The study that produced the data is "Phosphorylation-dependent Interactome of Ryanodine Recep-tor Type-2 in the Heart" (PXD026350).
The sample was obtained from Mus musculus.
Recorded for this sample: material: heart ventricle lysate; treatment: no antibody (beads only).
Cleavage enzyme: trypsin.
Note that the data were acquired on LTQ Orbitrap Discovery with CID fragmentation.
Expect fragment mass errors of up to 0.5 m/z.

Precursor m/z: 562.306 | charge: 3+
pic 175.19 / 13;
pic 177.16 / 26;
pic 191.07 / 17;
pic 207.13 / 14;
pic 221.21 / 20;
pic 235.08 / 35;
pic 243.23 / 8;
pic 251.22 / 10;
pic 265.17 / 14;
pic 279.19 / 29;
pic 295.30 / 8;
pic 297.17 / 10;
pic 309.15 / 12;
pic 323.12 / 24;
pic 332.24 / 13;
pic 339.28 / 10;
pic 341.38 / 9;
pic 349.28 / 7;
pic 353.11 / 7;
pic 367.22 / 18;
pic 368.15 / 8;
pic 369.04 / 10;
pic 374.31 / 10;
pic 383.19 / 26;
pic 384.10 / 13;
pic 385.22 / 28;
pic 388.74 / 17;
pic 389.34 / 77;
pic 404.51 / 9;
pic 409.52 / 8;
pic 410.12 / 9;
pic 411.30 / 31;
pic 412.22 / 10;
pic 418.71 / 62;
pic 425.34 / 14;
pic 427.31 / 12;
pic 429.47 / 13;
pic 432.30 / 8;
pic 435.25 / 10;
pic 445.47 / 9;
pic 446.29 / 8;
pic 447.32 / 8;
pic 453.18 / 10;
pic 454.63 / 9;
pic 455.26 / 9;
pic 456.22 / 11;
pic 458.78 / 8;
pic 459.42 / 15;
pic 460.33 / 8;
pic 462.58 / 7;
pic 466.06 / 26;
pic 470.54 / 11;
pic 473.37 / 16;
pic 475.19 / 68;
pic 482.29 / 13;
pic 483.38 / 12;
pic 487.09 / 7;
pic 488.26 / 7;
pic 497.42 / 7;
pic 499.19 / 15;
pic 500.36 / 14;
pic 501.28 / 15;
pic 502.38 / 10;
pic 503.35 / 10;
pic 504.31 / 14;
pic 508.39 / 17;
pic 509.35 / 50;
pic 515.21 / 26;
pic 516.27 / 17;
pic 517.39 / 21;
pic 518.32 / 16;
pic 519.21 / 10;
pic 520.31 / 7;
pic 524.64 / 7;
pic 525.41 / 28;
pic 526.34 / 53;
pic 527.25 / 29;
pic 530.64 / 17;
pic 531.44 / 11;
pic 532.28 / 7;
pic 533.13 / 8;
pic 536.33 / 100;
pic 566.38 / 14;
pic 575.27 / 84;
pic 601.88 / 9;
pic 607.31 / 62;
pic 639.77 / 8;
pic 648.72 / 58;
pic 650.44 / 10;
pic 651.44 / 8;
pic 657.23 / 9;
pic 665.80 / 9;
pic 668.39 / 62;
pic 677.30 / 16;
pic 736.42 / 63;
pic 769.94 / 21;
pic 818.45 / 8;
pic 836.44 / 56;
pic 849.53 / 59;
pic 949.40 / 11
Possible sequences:
1. QIIQANPALEAFGNAK (high)
Molecular formula: C75H121N21O23; Explained intensity: 44%; Measured neutral mass: 1683.896 Da; Termini: one end was not made by the enzyme; Residues whose order the peaks leave open: Q1-I3, A5-N6, P7-A8, N14-K16
Ions assigned: y3+ at 332.24, y4+ at 389.34, b8++ at 418.71, y8++ at 425.34, b9++ at 475.19, y10++ at 509.35, y5+ at 536.33, y11++ or b11-H2O++ at 566.38, b11++ at 575.27, y12++ at 601.88, y6+ at 607.31, b12++ at 648.72, b6-H2O+ at 650.44, y13++ at 665.80, b6+ at 668.39, y7+ at 736.42, b15++ or y15-H2O++ at 769.94, b8-H2O+ at 818.45, b8+ at 836.44, y8+ at 849.53